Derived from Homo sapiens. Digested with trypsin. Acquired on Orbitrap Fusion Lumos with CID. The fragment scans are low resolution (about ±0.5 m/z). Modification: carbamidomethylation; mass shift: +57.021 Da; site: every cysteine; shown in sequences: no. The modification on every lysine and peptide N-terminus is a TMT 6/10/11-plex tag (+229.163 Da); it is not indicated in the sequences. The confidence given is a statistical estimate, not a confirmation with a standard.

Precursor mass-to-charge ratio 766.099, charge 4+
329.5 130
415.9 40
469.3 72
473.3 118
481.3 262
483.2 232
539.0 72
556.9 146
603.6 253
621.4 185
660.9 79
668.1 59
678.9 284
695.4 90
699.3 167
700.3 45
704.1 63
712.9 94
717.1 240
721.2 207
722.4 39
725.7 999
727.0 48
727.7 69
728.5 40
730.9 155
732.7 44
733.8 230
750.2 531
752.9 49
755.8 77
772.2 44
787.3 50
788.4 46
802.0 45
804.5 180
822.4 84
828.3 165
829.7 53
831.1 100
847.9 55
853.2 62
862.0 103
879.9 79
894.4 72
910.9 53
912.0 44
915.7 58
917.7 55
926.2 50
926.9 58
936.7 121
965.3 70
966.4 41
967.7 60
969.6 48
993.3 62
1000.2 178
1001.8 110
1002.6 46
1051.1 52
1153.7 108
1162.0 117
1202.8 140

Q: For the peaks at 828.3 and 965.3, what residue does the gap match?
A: With a residue mass of 137.1, histidine (H) matches the gap of 137.0.

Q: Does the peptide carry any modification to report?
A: Yes, namely oxidation on M11 and phosphorylation on S13.

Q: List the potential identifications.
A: EGPGEEHFEDM(ox)AS(ph)DEDMKPK
ID confidence: 0.99
Alternative assignments: -

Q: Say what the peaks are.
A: 473.3 y2, 481.3 y4 2+, 483.2 b7 2+, 556.9 b8 2+, 603.6 y6 2+, 621.4 b9 2+, 660.9 y7 2+, 678.9 b10 2+, 695.4 y8-H3PO4 2+, 699.3 b5, 700.3 b5 isotope, 730.9 y9-H3PO4 2+, 804.5 y10-H3PO4 2+, 822.4 b13-H3PO4 2+, 828.3 b6, 862.0 y11-H3PO4 2+, 879.9 b14-H3PO4 2+, 910.9 y11 2+, 965.3 b7, 966.4 b7 isotope, 993.3 b15 2+, 1000.2 y13-H3PO4 2+, 1001.8 b16-H3PO4 2+, 1051.1 b16 2+

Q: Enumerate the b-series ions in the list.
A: b5, b6, b7, b8, b9, b10, b15 and b16.